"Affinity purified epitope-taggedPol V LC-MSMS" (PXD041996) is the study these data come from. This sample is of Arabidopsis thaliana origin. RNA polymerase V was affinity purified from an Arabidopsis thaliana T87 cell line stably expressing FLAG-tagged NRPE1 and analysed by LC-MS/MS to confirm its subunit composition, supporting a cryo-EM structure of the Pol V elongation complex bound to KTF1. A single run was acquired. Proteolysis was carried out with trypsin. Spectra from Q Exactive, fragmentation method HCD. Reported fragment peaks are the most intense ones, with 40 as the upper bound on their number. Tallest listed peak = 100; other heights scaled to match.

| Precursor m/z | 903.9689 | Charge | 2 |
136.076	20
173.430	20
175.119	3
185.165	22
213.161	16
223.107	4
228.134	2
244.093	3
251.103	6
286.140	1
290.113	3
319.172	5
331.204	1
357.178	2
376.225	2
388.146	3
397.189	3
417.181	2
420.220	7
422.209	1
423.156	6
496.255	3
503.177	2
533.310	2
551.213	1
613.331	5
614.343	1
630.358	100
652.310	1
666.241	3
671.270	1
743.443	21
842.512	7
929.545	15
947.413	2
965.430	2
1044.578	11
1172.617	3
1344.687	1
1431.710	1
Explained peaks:
136.076,Y immonium
175.119,y1
185.165,a2
213.161,b2
223.107,internal-YS-CO
244.093,internal-DQ
251.103,internal-YS
319.172,y3
376.225,b3
388.146,internal-SGDQ
420.220,y4
533.310,y5
613.331,y6-NH3
630.358,y6
743.443,y7
842.512,y8
929.545,y9
947.413,b9-H2O
965.430,b9
1044.578,y10
1172.617,y11
1344.687,y13
1431.710,y14
Suggested sequence: LVYSGDQDSVIPLTGSR (confidence 0.99)
Modified residues: none | Precursor error: +4.0 ppm | Share of listed intensity explained: 83% | Bond coverage: 13 of 16 | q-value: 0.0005 | Termini: one end was not made by the enzyme | Residues the ladder does not order: L1-V2, G5-D6, G15-S16